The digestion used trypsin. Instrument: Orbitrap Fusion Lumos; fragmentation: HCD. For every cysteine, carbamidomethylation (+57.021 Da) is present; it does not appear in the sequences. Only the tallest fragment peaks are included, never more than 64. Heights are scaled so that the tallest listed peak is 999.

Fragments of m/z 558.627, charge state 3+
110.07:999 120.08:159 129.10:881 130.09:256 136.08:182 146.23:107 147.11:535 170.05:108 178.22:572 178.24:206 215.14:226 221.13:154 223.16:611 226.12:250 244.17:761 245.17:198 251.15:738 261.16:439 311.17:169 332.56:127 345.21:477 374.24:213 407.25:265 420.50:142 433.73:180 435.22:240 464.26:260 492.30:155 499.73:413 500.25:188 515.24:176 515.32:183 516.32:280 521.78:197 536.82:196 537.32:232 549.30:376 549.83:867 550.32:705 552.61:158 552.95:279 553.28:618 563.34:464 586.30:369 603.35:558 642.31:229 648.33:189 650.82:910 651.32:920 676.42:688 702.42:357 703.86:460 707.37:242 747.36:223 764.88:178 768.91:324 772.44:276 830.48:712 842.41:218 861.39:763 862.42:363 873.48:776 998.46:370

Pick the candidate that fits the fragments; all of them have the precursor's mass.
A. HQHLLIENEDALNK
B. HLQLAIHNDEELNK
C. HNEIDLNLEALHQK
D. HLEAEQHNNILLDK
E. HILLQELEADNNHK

B; HLQLAIHNDEELNK.

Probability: 99%
Labelled peaks:
110.07: immonium H
129.10: y1-H2O
130.09: y1-NH3
147.11: y1
223.16: a2
251.15: b2
261.16: y2
374.24: y3
407.25: b7(2+)
464.26: b8(2+)
492.30: b4
499.73: y8(2+)
521.78: b9(2+)
552.95: precursor-NH3(3+)
563.34: b5
586.30: b10(2+)
642.31: b11-NH3(2+)
648.33: y11(2+)
650.82: b11(2+)
651.32: b11(2+) iso1
676.42: b6
703.86: y12-NH3(2+)
707.37: b12(2+)
747.36: y6
768.91: y13(2+)
861.39: y7
998.46: y8